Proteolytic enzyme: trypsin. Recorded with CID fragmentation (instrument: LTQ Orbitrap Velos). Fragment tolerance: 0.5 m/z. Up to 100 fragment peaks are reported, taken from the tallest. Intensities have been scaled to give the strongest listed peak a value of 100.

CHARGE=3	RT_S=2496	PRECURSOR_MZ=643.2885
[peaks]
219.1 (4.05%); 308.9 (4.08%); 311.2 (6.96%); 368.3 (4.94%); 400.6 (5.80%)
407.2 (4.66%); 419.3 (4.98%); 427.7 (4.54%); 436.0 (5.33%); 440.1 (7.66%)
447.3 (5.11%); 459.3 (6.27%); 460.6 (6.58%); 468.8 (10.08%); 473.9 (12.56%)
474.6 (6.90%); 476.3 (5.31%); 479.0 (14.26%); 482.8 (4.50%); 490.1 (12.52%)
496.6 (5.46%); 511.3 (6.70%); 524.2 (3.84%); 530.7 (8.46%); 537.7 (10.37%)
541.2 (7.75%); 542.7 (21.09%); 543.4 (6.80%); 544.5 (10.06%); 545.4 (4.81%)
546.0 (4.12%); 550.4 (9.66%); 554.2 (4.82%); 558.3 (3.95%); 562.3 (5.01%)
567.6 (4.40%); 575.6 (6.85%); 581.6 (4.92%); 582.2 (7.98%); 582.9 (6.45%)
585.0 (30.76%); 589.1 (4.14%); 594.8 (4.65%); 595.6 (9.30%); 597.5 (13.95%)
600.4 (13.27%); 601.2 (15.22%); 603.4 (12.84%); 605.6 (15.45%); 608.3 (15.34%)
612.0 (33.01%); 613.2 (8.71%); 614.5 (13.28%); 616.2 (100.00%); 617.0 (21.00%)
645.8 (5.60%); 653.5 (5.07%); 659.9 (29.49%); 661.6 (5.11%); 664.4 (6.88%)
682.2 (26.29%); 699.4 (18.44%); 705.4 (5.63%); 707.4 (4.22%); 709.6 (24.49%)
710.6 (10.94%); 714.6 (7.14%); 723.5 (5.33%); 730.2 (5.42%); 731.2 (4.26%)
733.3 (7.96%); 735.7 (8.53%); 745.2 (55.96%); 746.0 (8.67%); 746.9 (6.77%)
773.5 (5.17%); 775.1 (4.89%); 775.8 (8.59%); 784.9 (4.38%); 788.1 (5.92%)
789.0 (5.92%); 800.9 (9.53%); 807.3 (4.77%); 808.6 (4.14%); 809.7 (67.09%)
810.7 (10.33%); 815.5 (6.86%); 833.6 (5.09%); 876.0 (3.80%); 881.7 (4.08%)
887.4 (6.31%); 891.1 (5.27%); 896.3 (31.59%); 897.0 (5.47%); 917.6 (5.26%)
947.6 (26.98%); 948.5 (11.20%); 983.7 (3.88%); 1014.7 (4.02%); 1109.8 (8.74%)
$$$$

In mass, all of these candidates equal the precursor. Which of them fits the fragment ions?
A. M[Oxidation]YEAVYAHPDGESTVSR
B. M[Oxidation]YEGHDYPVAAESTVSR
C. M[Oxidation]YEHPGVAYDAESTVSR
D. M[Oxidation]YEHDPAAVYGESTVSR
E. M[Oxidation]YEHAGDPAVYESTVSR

It is A, M[Oxidation]YEAVYAHPDGESTVSR. Matches among the b and y ions: 16 for A, 7 for B, 7 for C, 10 for D and 11 for E.

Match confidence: 0.99
Ions assigned: 311.2: b2 | 440.1: b3 | 530.7: b9-H2O^2 | 542.7: y10^2 | 597.5: b10^2 | 617.0: b11-H2O^2 | 659.9: y12^2 | 709.6: y13^2 | 745.2: y14^2 | 809.7: y15^2 | 947.6: y9 | 948.5: y9 13C